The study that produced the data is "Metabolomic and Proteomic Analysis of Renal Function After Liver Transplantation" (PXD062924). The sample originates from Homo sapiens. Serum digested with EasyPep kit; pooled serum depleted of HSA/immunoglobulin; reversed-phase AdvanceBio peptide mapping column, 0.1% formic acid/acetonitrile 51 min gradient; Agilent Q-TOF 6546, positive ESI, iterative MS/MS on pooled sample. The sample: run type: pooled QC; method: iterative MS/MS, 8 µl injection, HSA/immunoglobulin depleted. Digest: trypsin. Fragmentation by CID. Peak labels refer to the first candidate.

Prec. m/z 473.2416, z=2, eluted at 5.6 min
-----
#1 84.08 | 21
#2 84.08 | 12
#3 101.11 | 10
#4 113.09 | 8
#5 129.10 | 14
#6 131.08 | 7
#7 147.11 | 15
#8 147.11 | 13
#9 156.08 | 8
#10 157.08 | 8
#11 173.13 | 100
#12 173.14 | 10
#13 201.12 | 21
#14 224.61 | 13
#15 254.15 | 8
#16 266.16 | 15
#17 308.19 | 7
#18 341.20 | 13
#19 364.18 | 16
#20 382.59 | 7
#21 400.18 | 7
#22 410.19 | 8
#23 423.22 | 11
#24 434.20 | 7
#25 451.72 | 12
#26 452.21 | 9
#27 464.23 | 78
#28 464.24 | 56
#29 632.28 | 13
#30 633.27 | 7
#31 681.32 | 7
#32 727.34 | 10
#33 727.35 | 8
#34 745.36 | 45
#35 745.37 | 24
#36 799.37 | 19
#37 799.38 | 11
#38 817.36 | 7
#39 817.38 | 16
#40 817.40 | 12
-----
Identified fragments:
* 173.13 = a2
* 464.24 = precursor-H2O++
* 745.36 = y7
* 84.08 = imm(K-NH3)
* 201.12 = b2
* 799.37 = b8
* 364.18 = y7-H2O++
* 147.11 = y1
* 266.16 = y2-H2O
* 129.10 = y1-H2O
* 341.20 = y3
* 632.28 = y6
* 101.11 = imm(K)
* 727.35 = y7-H2O
* 400.18 = b8++
Peptide call: TVIGPDGHK with a sodium ion in place of a proton (+21.982 Da) (unlocalised)
Confidence in the match: 90%
From protein: Fibrinogen alpha chain (FGA, P02671)
Location: 468-476